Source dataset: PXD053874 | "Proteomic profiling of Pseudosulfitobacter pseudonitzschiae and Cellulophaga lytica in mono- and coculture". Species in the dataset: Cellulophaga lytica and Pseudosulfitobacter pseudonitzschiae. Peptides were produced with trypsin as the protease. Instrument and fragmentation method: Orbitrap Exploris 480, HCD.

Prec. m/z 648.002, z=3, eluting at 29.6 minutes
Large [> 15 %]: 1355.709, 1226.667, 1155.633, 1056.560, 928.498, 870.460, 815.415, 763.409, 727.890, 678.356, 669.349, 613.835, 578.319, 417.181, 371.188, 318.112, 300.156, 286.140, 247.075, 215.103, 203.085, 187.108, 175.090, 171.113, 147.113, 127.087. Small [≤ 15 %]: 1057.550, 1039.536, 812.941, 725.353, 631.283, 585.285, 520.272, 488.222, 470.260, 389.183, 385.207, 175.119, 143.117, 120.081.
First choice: AMDVAVEAVQIHGGNGFVK
Reliability: 0.99
Modifications: none
Molecular formula: C85H136N24O26S
Monoisotopic mass: 1940.9778 Da
Matched intensity: 88%
Cleavages seen: 12 of 18
Protein's organism: Cellulophaga lytica
Precursor neutral mass: 1940.984 Da
Annotation:
- imm F, 120.081
- internal VA-CO, 143.117
- y1, 147.113
- internal VA, 171.113
- a2, 175.090
- internal DV-CO, 187.108
- b2, 203.085
- internal DV, 215.103
- internal MD, 247.075
- internal DVA, 286.140
- internal AVE, 300.156
- b3, 318.112
- internal DVAV, 385.207
- a4, 389.183
- b4, 417.181
- b5, 488.222
- y10-NH3++, 520.272
- y11++, 578.319
- y12++, 613.835
- y13-H2O++, 669.349
- y7, 678.356
- y14++, 727.890
- y15++, 763.409
- y16++, 812.941
- y8, 815.415
- y17++, 870.460
- y9, 928.498
- y10-NH3, 1039.536
- y10, 1056.560
- y11, 1155.633
- y12, 1226.667
- y13, 1355.709